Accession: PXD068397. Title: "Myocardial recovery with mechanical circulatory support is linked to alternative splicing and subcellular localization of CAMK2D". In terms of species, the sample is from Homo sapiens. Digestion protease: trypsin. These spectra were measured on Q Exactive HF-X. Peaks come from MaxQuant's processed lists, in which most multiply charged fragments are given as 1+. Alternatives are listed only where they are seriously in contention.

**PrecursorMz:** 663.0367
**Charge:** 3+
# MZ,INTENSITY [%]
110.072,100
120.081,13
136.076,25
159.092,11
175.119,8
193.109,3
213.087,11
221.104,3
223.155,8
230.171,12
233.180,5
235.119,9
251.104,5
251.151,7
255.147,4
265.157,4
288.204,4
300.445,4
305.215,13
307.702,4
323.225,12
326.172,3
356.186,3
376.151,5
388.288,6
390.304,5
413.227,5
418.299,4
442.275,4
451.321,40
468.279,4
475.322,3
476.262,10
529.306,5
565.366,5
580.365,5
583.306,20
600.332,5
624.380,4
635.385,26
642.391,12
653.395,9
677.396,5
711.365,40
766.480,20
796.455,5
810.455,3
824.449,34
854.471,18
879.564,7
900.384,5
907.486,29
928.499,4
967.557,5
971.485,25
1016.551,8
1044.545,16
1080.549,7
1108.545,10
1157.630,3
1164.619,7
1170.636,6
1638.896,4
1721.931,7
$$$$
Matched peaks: H immonium at 110.072; b3 at 711.365; y1 at 451.321; b4 at 824.449; b5-CH4SO at 907.486; y2-H2O at 635.385; b5 at 971.485; Y immonium at 136.076; b2 at 583.306; y3 at 766.480; b6-CH4SO at 1044.545; intact tag at 305.215; W immonium at 159.092; b6 at 1108.545; y2 at 653.395; internal HL-CO at 223.155; y4 at 879.564; internal HL at 251.151; a6 at 1080.549; a4 at 796.455; b1 at 468.279; b7-CH4SO at 1157.630
Call: [+304.2071]-YDQLM[+15.9949]HLLW[+15.9949]K[+304.2071]
Est. probability: 90%
Modifications: a TMTpro tag on the N-terminus, oxidation on M5, oxidation on W9 and a TMTpro tag on K10
Chemical formula: C80[13C]14H145N17[15N]4O23S
Theoretical neutral mass: 1986.0894 Da
Precursor mass error: -0.6 ppm
Share of listed intensity explained: 64%
Backbone bonds with an ion: 9 of 9
Protein match: NADH-ubiquinone oxidoreductase chain 1 (MT-ND1, P03886)
Protein's organism: Homo sapiens
Observed mass: 1986.088 Da
Order not fixed by the main ion series: none